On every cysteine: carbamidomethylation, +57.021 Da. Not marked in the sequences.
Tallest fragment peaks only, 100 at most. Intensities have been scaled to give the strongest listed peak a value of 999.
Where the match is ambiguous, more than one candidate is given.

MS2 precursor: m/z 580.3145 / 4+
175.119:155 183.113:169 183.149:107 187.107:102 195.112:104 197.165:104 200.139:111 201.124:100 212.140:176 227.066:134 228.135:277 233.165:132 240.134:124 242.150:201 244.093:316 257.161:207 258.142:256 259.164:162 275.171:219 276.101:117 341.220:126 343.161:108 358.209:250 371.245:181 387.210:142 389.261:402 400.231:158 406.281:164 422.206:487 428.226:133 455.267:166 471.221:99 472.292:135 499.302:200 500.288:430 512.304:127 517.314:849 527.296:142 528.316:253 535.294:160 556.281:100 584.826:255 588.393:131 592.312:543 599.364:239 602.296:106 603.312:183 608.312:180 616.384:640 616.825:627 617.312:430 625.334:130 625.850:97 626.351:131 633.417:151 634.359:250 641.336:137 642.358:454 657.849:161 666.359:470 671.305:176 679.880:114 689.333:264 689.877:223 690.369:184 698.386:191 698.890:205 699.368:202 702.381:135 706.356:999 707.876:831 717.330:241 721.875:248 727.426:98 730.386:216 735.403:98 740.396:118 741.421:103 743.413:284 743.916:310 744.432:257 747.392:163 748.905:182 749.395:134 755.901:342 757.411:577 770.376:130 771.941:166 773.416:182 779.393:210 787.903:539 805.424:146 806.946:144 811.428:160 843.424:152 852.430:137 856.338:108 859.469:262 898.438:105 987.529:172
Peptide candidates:
  KFIQVQDQVGRDVVNGLM[Oxidation]QK (0.99)
Modified residues: oxidation on M18
Molecular formula: C100H168N30O31S
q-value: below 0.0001
Observed mass: 2317.229 Da
Residues the ladder does not order: K1-Q4, G10-D12, Q19-K20
Peaks accounted for:
m/z 200.14: internal QV-CO
m/z 228.14: internal QV
m/z 242.15: internal IQ
m/z 244.09: internal QD
m/z 257.16: y2-H2O
m/z 258.14: y2-NH3
m/z 275.17: y2
m/z 276.10: internal M[Oxidation]Q
m/z 341.22: internal IQV
m/z 343.16: internal VQD
m/z 358.21: y3-CH4SO
m/z 371.25: b3-H2O
m/z 422.21: y3
m/z 428.23: internal VGRD
m/z 471.22: internal QVQD
m/z 499.30: b4-H2O
m/z 500.29: b4-NH3
m/z 517.31: b4
m/z 528.32: y5-CH4SO
m/z 535.29: y4
m/z 584.83: y11-CH4SO++
m/z 592.31: y5
m/z 608.31: y11-NH3++
m/z 616.38: b5
m/z 616.83: y11++
m/z 634.36: y12-CH4SO++
m/z 642.36: y6-CH4SO
m/z 657.85: y12-NH3++
m/z 666.36: y12++
m/z 689.33: y6-NH3
m/z 698.39: y13-CH4SO++
m/z 698.89: y13-CH4SO++ iso1
m/z 699.37: b12-NH3++
m/z 706.36: y6
m/z 707.88: b12++
m/z 721.88: y13-NH3++
m/z 730.39: y13++
m/z 748.91: b13-NH3++
m/z 755.90: y14-CH4SO++
m/z 757.41: b13++
m/z 773.42: p+++
m/z 779.39: y14-NH3++
m/z 787.90: y14++
m/z 805.42: y7
m/z 806.95: b14++
m/z 843.42: y15-NH3++
m/z 859.47: b7
m/z 987.53: b8

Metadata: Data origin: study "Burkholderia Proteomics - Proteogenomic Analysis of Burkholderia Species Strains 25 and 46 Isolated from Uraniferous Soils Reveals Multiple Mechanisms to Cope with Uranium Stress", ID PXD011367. The origin of the sample is Burkholderia sp. H5.7(2011). Sample details: strain: SRS-46; genome: SAMN08567954; material: cells; treatment: untreated (no uranium); dose: 0 µM uranium; time: 1 day; medium: 4 M medium with 0.04% yeast extract. Digest: trypsin. The measurements were made on Q Exactive.